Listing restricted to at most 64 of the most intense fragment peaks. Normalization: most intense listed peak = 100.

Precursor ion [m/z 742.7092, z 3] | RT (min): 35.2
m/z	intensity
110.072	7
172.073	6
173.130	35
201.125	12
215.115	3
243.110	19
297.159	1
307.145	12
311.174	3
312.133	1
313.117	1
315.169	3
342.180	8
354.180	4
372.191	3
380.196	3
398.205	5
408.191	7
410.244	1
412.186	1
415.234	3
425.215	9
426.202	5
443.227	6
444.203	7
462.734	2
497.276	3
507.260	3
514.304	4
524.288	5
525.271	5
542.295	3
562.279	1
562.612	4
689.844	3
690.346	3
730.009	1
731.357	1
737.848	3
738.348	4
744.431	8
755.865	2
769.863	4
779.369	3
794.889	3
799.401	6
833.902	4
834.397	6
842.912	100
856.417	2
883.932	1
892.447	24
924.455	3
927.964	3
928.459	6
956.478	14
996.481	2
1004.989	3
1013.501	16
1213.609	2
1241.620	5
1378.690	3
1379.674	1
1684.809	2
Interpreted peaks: 307.145 = y2, 444.203 = y3, 731.357 = y6, 737.848 = y13 2+, 1684.809 = y15, 842.912 = y15 2+, 892.447 = y16 2+, 927.964 = y17 2+, 956.478 = y18 2+, 1013.501 = y19 2+, 201.125 = b2, 315.169 = b3, 372.191 = b4, 443.227 = b5, 542.295 = b6, 833.902 = y15-H2O 2+, 834.397 = y15-NH3 2+, 883.932 = y16-NH3 2+, 1004.989 = y19-NH3 2+, 297.159 = b3-H2O, 354.180 = b4-H2O, 425.215 = b5-H2O, 426.202 = b5-NH3, 524.288 = b6-H2O, 525.271 = b6-NH3, 173.130 = a2, 415.234 = a5, 514.304 = a6, 172.073 = internal-NG, 243.110 = internal-NGA, 342.180 = internal-NGAV, 110.072 = immonium H, 738.348 = y13 2+ isotope, 928.459 = y17 2+ isotope
Assignment: SLNGAVPLGSNAREESSIHC[Carbamidomethyl]K - 90%
PTMs: carbamidomethylation on C20 | Molecular formula: C91H152N30O33S | Calculated mass: 2225.0859 Da | Mass error: +8.9 ppm | Matched intensity: 79% | Bond coverage: 9 of 20 | From protein: Activity-dependent neuroprotector homeobox protein (ADNP, Q9H2P0) | Protein positions: 204-224 | Organism: Homo sapiens | Residues the ladder does not order: S1-L2, P7-L8, G9-E15, S16-I18, C20-K21

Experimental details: Biological source: Homo sapiens. Conditions of this sample: extract: whole proteome; method: triplex SILAC (light/medium/heavy), basic reversed-phase fractionation, Q Exactive; silac mix: light DMSO, medium lenalidomide 1 uM, heavy lenalidomide 10 uM; fraction: 23. Protease used: trypsin. Fragmentation method: HCD.